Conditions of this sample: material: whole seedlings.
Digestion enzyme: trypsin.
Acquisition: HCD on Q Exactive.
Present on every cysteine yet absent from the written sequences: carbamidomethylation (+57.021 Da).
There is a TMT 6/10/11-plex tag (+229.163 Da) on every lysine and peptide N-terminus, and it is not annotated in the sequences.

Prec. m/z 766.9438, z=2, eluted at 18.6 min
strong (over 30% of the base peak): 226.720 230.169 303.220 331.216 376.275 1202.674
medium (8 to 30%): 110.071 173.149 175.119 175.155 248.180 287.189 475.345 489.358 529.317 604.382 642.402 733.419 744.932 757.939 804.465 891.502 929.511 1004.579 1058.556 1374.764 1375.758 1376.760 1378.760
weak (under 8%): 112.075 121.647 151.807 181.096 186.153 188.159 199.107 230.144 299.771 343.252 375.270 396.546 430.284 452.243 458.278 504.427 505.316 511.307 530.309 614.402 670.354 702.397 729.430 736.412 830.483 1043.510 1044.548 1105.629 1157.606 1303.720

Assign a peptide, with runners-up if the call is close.
TPTISAEEVK, confident, 99%

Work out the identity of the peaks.
y1 = 376.28, y2 = 475.35, y3 = 604.38, y4 = 733.42, y5 = 804.47, y6 = 891.50, y7 = 1004.58, y8 = 1105.63, y9 = 1202.67, b1 = 331.22, b3 = 529.32, b4 = 642.40, b5 = 729.43, b7 = 929.51, b8 = 1058.56, b9 = 1157.61, b3-H2O = 511.31, a1 = 303.22, a4 = 614.40, p-H2O(2+) = 757.94, int. PT-H2O = 181.10, int. PT = 199.11, tag ion = 230.17

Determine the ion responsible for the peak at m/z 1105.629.
The signal at m/z 1105.629 corresponds to y8, namely the last 8 residues (TISAEEVK), charge 1+.